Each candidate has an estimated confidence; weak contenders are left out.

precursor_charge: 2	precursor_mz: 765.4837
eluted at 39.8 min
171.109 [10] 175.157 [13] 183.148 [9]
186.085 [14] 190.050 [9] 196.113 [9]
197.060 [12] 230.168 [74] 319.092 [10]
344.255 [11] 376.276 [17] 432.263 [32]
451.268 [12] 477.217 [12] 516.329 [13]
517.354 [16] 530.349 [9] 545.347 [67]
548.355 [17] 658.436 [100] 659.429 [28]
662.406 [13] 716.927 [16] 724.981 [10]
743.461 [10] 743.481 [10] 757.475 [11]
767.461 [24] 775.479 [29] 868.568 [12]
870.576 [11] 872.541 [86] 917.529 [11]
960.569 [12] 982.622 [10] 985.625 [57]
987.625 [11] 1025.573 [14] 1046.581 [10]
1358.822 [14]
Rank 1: [+229.1629]-TTILPLNATK[+229.1629]
Assignment confidence: 99%
Calculated mass: 1528.9594 Da | Error: -4.3 ppm | Bonds covered: 7 of 9 | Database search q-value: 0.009 | From protein: Small ribosomal subunit protein uS2c (rps2, A0A2K9YRY2) | Observed mass: 1528.953 Da | Peptide ends: one end was not made by the enzyme
Explained peaks:
y1+ 376.276
y3+ 548.355
y4+ 662.406
y5+ 775.479
y6+ 872.541
y7+ 985.625
b2+ 432.263
b3+ 545.347
b4+ 658.436
b6+ 868.568
b7+ 982.622
y3-H2O+ 530.349
y5-H2O+ 757.475
a3+ 517.354
intact tag 230.168

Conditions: Conditions of this sample: organism: Haematococcus pluvialis; material: extracellular vesicles from culture medium; treatment: high light (350 µmol/m2/s) and sodium acetate (45 mM) stress; extract: exosome protein extraction kit, tryptic peptides; method: TMT labelling, HPLC fractionation, LC-MS/MS. Digested with trypsin.